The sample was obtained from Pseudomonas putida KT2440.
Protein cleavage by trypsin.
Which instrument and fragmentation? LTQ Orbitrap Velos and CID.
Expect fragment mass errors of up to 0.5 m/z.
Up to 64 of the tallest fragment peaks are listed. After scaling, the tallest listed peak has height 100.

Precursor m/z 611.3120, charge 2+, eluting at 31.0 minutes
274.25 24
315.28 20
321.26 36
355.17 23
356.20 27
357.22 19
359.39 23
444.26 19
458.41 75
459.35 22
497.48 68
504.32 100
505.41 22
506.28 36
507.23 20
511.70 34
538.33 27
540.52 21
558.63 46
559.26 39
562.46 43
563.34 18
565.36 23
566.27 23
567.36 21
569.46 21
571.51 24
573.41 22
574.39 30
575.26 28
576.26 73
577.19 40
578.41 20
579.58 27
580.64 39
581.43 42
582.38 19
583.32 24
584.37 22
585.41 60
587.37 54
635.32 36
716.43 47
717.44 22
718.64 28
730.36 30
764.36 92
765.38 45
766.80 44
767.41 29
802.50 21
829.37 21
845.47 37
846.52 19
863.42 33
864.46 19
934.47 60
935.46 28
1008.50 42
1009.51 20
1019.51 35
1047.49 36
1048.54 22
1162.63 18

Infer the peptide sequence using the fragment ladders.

The neutral mass is 1220.609 Da for the 2+ precursor at m/z 611.3120.

Here is the y series, read from the C-terminus and starting from water plus a proton (19.018):
y 458.41: +439.39 = a stretch that the mass alone does not identify
y 587.37: +128.96 = E
y 716.43: +129.06 = E
y 845.47: +129.04 = E
y 1008.50: +163.03 = Y
Interval from the last y ion to the full peptide (MH+): 213.12 = R with the terminal +57.02

b series, reading in from the N-terminus, initial value a proton (1.007):
b 506.28: +505.27 = a stretch that the mass alone does not identify
b 635.32: +129.04 = E
b 764.36: +129.04 = E
b 863.42: +99.06 = V
b 934.47: +71.05 = A
b 1047.49: +113.02 = L/I
Last b -> MH+ - H2O (whole peptide): 156.12 = R

The matched sequence, (+57.02)-RYEEEVALR, has a theoretical mass of 1220.615 Da. The masses do not tell L from I, so that choice is not read from the ladders.

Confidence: 85%
Explained peaks: 764.36 = b5; 458.41 = y4; 934.47 = b7; 587.37 = y5; 716.43 = y6; 765.38 = b5 iso1; 1008.50 = y8; 845.47 = y7; 506.28 = b3; 1047.49 = b8; 635.32 = b4; 863.42 = b6; 935.46 = b7 iso1; 459.35 = y4 iso1; 1048.54 = b8 iso1; 717.44 = y6 iso1; 1009.51 = y8 iso1; 864.46 = b6 iso1; 846.52 = y7 iso1